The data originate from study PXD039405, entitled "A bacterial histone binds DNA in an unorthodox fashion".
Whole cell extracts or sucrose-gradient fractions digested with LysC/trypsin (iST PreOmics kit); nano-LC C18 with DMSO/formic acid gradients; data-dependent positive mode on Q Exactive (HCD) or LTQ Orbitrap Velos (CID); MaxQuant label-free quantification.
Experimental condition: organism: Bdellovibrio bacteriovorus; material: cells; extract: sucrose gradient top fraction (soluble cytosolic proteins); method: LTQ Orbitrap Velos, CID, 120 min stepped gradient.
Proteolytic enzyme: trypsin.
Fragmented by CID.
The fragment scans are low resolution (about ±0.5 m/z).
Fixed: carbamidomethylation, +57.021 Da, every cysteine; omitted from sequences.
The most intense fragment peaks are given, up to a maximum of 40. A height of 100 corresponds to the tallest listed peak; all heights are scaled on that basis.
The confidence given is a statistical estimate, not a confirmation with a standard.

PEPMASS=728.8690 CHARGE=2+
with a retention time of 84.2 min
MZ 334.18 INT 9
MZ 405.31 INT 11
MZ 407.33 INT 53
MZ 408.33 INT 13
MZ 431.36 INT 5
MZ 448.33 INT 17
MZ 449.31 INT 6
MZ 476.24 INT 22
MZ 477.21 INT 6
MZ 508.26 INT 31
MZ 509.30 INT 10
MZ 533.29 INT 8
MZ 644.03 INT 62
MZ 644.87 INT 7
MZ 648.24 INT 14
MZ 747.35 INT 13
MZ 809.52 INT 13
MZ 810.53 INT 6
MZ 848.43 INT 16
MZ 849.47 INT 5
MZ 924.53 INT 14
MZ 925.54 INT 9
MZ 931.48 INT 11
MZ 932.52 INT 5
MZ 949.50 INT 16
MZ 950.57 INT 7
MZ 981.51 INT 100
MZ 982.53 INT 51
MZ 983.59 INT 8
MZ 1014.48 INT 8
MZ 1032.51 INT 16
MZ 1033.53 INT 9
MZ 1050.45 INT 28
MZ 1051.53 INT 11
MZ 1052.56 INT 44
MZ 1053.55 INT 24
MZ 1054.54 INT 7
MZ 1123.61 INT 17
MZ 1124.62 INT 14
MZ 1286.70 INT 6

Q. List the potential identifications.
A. GIYAAGDVTTTPYK 99%

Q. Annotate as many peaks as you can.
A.
  334.18 b3
  405.31 b4
  407.33 y3
  408.33 y3 M+1
  448.33 a5
  476.24 b5
  477.21 b5 M+1
  508.26 y4
  509.30 y4 M+1
  533.29 b6
  644.03 y12++
  648.24 b7
  747.35 b8
  809.52 y7
  810.53 y7 M+1
  848.43 b9
  849.47 b9 M+1
  924.53 y8
  925.54 y8 M+1
  931.48 b10-H2O
  932.52 b10-H2O M+1
  949.50 b10
  950.57 b10 M+1
  981.51 y9
  982.53 y9 M+1
  1032.51 b11-H2O
  1033.53 b11-H2O M+1
  1050.45 b11
  1051.53 b11 M+1
  1052.56 y10
  1053.55 y10 M+1
  1123.61 y11
  1124.62 y11 M+1
  1286.70 y12

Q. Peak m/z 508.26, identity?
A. At m/z 508.26: y4, corresponding to the last 4 residues (TPYK), charge 1+.

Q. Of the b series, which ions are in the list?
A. b3, b4, b5, b6, b7, b8, b9, b10 and b11.

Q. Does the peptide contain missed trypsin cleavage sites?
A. The peptide contains none.

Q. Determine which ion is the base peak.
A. m/z 981.51 is due to y9, that is, the last 9 residues (GDVTTTPYK), charge 1+.